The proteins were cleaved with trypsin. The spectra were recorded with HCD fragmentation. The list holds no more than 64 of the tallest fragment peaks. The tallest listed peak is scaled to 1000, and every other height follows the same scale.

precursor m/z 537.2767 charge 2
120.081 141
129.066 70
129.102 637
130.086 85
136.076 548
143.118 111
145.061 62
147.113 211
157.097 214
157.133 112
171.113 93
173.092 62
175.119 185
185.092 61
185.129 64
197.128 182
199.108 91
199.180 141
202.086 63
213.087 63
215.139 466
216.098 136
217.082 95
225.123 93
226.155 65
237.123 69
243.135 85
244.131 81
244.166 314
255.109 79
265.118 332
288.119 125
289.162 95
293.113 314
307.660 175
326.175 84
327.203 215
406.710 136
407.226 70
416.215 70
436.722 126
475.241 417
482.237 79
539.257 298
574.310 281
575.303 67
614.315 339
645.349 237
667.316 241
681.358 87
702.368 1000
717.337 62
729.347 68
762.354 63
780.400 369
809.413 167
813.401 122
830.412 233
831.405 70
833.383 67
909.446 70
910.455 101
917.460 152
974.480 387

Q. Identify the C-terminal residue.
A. Arginine, i.e. R.

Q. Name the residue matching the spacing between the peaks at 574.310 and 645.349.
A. The gap comes to 71.039. The residue that fits is alanine (A), residue mass 71.037.

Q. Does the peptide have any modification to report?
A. No reportable modification.

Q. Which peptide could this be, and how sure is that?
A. VGSQGAVWNR (confidence 0.99)

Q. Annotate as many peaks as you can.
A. 175.119 y1 +R; 289.162 y2 +N; 475.241 y3 +W; 574.310 y4 +V; 645.349 y5 +A; 702.368 y6 +G; 917.460 y8 +SQ; 974.480 y9 +G; 157.097 b2 +VG; 244.131 b3 +S; 813.401 y7-17; 482.237 b6-18; 129.102 a2

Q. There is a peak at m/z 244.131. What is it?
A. For m/z 244.131, the assignment is b3: the first 3 residues (VGS), charge 1+.

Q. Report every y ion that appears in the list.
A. y1, y2, y3, y4, y5, y6, y8 and y9.

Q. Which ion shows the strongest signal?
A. m/z 702.368: y6, the last 6 residues (GAVWNR), charge 1+.